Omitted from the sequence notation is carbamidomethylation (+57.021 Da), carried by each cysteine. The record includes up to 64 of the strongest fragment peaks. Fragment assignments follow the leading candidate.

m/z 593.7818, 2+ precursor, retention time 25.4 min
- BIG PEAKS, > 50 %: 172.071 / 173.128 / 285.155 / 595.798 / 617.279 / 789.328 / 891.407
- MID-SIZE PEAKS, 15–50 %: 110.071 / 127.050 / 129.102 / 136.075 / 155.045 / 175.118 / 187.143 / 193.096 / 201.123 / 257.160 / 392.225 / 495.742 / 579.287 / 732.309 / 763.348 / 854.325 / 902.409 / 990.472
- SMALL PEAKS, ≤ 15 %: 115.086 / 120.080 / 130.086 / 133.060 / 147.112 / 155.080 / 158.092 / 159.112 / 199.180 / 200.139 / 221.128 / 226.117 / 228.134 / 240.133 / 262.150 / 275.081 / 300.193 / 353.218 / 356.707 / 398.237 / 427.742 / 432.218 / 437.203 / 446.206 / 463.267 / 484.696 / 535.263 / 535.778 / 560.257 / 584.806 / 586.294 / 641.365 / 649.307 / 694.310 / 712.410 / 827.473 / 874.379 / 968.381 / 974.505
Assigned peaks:
175.12 → y1
560.26 → y4
617.28 → y5
732.31 → y6
789.33 → y7
902.41 → y8
172.07 → b2
285.16 → b3
398.24 → b4
158.09 → y1-NH3
155.05 → b2-NH3
257.16 → a3
Best match: GNIIGDGPQCR
Estimated probability: 99%
Alternative assignments: none in contention
Chemical formula: C47H79N17O17S; Theoretical neutral mass: 1185.5561 Da; Explained intensity: 34%; Backbone bonds with an ion: 7 of 10; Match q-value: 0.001; Cleavage: one end was not made by the enzyme; Residues whose order the peaks leave open: G1-N2, P8-C10

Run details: The sample was prepared from Homo sapiens. Recorded for this sample: strain: Expi293F; material: purified recombinant PBAF complex bound to acetylated nucleosome; treatment: DSS cross-linking with ADP-BeF3. Protein cleavage by trypsin. Recorded with HCD fragmentation (instrument: Q Exactive).